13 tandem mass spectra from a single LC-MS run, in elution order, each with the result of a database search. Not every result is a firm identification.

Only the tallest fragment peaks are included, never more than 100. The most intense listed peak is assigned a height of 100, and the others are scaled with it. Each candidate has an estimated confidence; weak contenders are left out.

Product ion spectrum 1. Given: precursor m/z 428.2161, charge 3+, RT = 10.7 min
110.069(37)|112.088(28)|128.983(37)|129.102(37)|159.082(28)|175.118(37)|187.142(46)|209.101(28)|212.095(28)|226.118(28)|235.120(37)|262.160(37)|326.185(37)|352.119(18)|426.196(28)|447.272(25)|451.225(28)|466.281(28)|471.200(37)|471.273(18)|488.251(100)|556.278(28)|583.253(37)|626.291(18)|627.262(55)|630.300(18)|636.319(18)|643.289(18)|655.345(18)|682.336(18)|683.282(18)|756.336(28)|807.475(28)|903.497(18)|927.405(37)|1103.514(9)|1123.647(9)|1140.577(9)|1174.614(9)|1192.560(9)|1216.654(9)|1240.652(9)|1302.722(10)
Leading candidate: unknown

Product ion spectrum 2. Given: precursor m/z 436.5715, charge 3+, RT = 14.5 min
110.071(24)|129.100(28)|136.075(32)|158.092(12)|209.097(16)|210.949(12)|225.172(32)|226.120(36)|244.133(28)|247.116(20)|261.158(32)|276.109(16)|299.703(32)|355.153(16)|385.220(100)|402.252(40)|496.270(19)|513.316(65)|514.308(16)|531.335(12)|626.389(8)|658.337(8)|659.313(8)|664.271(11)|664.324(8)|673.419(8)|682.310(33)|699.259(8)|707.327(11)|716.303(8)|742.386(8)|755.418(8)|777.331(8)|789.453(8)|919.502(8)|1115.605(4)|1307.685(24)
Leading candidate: RIDKIEYENK
Match probability: 0.60
Peak assignments:
y2 +NK 261.158
y5 +EYE 682.310
b3 +RID 385.220
b4 +K 513.316
b5 +I 626.389
y2-17 244.133
Imm-Y 136.075

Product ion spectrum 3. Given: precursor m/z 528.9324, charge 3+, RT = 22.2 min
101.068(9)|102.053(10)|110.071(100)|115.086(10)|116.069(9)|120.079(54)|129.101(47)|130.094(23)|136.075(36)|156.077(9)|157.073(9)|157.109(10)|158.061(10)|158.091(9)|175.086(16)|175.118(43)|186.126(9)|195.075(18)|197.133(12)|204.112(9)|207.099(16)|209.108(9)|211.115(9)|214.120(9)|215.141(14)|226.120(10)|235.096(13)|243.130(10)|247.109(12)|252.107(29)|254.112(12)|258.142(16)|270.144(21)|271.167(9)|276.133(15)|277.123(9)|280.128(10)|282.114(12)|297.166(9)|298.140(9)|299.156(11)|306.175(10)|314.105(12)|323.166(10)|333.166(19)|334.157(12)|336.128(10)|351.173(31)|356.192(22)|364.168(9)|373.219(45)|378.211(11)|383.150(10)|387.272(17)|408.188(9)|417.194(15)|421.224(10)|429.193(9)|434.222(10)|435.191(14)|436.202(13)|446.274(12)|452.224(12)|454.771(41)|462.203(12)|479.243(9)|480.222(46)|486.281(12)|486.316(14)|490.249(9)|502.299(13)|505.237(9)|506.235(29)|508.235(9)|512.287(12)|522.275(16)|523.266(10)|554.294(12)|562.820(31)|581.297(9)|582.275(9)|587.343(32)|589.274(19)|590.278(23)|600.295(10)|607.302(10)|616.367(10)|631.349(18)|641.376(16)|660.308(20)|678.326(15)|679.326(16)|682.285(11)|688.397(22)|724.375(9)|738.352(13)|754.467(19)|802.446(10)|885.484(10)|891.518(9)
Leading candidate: no reliable match

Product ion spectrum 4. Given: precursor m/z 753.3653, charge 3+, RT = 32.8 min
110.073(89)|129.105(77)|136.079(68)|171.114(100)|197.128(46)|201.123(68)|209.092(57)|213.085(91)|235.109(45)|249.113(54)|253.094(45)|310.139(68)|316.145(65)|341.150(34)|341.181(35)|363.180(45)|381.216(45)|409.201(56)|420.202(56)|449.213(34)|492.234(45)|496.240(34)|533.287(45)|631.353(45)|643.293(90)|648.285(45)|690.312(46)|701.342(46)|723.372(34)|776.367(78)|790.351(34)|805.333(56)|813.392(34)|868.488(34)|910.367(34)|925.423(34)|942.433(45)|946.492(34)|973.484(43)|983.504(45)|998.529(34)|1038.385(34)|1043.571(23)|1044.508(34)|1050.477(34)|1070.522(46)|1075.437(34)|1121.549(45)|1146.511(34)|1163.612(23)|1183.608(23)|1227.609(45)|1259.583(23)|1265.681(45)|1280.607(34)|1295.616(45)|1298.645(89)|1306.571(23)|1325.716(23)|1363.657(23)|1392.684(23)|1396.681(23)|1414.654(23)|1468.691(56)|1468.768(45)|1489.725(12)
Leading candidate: no reliable match

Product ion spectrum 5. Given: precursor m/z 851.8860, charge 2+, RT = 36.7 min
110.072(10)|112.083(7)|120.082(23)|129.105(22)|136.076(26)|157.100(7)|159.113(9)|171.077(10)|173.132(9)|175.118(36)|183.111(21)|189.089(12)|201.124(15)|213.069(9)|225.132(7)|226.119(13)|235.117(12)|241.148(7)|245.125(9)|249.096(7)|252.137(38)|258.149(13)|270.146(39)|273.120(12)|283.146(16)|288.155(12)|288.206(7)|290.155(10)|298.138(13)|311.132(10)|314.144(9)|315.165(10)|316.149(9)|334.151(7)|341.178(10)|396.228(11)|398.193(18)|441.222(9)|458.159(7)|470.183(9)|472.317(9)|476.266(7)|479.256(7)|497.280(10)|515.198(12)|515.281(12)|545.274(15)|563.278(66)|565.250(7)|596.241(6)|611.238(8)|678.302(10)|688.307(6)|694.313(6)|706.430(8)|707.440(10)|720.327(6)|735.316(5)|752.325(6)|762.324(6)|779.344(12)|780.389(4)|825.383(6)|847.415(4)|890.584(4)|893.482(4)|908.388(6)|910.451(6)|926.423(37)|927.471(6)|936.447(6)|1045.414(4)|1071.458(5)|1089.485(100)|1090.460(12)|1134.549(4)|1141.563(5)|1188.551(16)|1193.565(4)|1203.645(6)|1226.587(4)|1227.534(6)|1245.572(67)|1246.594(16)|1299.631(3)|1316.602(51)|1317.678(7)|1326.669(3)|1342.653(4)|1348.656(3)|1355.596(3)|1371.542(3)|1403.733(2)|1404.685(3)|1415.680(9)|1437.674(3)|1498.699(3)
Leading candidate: no confident match

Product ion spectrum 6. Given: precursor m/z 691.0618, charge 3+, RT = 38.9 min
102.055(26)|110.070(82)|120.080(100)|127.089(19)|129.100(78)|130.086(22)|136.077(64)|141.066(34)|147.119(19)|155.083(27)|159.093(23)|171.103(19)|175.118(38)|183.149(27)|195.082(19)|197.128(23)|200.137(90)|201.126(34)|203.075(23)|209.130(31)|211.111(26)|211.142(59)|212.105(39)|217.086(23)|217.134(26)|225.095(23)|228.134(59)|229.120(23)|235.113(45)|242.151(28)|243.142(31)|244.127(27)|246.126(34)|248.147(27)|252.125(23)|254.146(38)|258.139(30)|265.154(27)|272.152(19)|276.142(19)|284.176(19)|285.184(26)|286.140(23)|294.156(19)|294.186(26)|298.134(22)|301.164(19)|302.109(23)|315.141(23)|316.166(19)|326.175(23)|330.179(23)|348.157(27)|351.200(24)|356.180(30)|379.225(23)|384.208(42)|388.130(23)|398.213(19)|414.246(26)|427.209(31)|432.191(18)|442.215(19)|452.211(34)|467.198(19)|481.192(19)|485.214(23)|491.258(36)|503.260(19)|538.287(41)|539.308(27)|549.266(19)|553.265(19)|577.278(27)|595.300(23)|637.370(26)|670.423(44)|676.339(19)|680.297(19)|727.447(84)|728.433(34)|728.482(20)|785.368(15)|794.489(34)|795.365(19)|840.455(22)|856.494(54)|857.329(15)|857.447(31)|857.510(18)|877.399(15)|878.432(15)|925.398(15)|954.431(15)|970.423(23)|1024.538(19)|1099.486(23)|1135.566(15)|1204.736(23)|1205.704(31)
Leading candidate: unassigned

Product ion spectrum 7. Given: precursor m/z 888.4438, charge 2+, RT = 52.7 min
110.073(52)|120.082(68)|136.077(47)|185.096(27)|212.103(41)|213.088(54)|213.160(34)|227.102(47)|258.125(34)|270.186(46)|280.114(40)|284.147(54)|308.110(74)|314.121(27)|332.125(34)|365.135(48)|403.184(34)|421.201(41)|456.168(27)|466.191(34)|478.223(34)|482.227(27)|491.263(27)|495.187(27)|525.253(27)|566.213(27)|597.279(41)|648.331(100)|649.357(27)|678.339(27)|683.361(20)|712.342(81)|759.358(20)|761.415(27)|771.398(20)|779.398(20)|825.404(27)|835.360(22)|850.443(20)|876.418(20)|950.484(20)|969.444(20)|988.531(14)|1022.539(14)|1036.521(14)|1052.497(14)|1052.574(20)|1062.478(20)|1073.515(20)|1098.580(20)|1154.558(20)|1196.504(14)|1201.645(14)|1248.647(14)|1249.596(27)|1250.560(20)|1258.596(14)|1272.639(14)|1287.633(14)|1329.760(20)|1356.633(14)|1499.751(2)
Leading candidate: VLGFC[Carbamidomethyl]FLNLPSM[Oxidation]YAK
Match probability: 0.45
Peak assignments:
y6 712.342
y7 +L 825.404
b2 +VL 213.160
b3 +G 270.186
b11 1248.647
y5-18 597.279
Imm-F 120.082
Imm-Y 136.077

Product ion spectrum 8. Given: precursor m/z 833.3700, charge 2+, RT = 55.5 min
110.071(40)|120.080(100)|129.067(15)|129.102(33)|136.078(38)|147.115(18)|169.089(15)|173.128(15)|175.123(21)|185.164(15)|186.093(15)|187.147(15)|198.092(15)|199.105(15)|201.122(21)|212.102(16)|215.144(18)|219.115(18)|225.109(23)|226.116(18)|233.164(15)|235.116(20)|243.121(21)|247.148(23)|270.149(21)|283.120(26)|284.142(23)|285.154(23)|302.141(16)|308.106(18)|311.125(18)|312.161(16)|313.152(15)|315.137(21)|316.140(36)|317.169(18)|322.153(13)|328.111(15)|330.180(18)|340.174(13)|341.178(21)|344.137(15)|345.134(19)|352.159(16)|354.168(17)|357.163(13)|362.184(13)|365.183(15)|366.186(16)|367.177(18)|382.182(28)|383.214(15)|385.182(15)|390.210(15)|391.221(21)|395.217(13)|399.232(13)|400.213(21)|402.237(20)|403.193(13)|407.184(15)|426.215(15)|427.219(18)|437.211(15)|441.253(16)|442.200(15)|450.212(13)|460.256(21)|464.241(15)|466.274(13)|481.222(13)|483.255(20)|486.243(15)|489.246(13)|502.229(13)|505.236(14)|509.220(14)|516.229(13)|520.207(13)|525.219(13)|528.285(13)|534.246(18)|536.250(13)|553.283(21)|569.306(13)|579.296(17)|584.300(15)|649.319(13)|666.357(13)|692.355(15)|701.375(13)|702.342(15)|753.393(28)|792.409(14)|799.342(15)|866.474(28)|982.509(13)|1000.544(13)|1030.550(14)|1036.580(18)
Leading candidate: unidentified

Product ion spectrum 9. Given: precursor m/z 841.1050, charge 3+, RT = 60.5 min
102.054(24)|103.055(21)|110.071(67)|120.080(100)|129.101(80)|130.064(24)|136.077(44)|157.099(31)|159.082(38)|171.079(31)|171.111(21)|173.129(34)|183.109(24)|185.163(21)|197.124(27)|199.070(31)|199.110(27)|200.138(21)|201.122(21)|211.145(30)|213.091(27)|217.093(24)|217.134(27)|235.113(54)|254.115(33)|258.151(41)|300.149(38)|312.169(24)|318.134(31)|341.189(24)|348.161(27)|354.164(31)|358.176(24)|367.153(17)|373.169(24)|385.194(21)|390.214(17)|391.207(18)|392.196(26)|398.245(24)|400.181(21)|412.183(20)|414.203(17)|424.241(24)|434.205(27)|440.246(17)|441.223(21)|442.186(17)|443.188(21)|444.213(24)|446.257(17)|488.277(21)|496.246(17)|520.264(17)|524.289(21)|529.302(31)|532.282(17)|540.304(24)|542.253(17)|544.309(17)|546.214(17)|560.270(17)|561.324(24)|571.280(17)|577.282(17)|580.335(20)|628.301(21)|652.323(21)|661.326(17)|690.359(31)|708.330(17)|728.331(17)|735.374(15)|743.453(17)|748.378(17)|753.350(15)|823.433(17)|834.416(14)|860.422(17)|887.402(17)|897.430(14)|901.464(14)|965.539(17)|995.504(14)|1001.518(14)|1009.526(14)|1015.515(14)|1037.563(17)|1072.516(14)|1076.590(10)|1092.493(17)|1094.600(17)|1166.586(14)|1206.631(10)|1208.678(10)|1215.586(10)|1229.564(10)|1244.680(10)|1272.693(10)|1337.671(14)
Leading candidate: no confident match

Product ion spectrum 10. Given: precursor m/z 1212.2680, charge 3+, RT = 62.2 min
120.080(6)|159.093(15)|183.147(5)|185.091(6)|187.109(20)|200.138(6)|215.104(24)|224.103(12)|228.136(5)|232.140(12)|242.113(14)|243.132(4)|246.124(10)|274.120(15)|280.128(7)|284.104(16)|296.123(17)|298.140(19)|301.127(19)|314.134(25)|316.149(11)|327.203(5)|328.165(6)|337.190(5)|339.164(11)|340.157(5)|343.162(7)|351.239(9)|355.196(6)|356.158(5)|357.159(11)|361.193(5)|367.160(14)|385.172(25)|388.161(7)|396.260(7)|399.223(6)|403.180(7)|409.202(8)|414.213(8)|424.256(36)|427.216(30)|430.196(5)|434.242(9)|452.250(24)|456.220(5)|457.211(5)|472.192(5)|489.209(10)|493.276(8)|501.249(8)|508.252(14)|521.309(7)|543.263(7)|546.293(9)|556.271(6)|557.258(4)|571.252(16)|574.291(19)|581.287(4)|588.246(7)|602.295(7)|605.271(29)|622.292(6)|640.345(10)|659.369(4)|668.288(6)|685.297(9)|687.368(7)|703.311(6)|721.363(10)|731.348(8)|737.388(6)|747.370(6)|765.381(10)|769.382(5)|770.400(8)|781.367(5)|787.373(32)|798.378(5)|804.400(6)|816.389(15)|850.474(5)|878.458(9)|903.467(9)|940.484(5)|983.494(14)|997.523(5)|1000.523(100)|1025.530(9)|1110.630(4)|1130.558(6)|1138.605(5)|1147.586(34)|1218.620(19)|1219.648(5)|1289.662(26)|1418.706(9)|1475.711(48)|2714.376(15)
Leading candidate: none found

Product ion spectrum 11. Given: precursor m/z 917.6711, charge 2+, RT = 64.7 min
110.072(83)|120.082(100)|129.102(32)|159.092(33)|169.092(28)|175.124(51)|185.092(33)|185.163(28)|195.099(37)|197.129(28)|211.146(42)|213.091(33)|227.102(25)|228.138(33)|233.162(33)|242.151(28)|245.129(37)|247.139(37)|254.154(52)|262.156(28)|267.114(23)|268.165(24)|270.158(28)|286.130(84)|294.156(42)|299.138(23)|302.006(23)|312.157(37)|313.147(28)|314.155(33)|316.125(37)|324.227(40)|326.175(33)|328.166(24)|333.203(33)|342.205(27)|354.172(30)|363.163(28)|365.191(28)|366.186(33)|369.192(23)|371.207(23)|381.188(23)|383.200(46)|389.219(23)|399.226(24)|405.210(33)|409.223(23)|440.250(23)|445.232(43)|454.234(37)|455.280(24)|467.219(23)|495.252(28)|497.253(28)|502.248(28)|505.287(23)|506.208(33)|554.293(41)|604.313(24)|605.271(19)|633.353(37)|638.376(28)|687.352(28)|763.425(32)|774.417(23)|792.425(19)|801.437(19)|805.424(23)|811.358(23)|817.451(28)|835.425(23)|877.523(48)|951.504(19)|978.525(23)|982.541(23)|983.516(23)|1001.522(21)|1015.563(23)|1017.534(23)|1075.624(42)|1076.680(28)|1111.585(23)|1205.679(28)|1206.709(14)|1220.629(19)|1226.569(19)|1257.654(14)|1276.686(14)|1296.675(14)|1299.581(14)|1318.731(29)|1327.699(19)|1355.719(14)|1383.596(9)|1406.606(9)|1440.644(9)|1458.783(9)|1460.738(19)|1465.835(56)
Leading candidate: no confident match

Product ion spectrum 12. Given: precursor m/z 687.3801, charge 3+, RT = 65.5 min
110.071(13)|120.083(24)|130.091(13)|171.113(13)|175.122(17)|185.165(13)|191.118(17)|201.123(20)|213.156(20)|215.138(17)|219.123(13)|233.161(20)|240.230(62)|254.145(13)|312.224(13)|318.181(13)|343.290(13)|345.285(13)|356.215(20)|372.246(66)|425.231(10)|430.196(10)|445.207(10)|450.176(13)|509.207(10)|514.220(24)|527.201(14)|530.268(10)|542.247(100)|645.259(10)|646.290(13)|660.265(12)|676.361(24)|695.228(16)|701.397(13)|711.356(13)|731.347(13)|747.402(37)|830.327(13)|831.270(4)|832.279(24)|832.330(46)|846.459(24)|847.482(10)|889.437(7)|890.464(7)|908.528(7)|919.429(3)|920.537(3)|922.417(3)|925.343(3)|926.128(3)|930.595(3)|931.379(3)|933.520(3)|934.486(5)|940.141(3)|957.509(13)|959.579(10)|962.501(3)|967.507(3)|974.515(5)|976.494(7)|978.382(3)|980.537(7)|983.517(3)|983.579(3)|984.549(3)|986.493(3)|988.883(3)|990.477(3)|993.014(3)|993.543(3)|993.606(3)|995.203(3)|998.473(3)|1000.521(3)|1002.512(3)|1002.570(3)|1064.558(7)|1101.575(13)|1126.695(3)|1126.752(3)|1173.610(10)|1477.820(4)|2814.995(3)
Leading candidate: VLVYNGQLDVIVAASLTER
Match probability: 0.80
Peak assignments:
y1 +R 175.122
y6 676.361
y7 +A 747.402
y8 +V 846.459
b2 +VL 213.156
b3 +V 312.224
b9 1002.512
b10 +V 1101.575
a2 185.165
a9 974.515

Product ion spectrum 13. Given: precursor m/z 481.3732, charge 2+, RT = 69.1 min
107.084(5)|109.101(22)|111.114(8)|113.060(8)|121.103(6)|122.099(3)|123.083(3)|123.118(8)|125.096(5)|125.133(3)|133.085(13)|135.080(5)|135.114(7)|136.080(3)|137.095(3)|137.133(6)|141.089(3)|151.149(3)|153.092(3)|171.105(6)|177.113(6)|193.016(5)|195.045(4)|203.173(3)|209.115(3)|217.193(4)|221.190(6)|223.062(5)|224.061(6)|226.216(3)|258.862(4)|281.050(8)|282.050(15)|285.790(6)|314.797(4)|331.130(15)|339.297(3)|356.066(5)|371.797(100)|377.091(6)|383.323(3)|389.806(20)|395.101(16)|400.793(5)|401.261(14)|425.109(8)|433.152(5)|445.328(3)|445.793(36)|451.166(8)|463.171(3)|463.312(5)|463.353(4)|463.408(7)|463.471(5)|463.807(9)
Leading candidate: unassigned

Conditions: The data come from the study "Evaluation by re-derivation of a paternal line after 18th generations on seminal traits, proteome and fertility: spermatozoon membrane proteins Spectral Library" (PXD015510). The origin of the sample is Oryctolagus cuniculus cuniculus. Pooled sperm membrane protein extracts resolved by 1D SDS-PAGE, 5 gel slices in-gel trypsin digested; nanoLC C18 30-min gradient on TripleTOF 5600, data-dependent acquisition for SWATH spectral library. Sample details: strain: paternal line R; material: spermatozoa. The proteins had been digested by trypsin. The measurements were made on TripleTOF 5600.